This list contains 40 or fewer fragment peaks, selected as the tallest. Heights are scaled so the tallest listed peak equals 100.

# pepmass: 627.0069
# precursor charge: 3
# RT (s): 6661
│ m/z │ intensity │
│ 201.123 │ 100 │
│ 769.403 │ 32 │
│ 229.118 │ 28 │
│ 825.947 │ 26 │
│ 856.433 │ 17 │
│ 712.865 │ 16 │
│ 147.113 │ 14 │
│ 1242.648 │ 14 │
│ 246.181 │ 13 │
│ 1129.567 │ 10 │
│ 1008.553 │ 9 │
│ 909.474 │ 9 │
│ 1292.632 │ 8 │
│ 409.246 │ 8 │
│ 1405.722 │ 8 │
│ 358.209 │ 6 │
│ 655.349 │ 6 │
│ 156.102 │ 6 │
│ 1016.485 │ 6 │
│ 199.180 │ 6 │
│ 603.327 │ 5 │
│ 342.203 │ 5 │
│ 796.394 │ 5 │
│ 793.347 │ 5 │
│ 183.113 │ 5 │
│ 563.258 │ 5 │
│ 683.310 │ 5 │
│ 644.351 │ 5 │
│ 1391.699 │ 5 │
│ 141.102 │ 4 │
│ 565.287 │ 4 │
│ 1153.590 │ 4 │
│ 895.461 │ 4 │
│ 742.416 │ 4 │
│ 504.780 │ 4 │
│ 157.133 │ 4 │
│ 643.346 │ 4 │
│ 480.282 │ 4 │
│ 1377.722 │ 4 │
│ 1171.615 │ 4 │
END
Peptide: DIIIDRPQADVYAYVK
Estimated confidence: firm
Mods: none; Molecular formula: C86H135N21O26; Calculated mass: 1877.9887 Da; Explained intensity: 61%; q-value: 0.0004; Protein match: Polyketide cyclase (Bd3652, Q6MHA0); Location: 31-46; Neutral mass: 1877.999 Da; Order not shown by the fragments: D1-I2, P7-D10
Interpreted peaks: 147.11 -> y1, 201.12 -> a2, 229.12 -> b2, 246.18 -> y2, 342.20 -> b3, 409.25 -> y3, 480.28 -> y4, 643.35 -> y5, 655.35 -> y11++, 712.87 -> y12++, 742.42 -> y6, 769.40 -> y13++, 825.95 -> y14++, 1153.59 -> y10

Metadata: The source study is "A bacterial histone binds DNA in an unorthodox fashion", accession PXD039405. Sample conditions: organism: Bdellovibrio bacteriovorus; material: cells; extract: whole cell extract; method: Q Exactive, HCD, 120 min gradient. enzyme=trypsin. Fragmentation was done with HCD.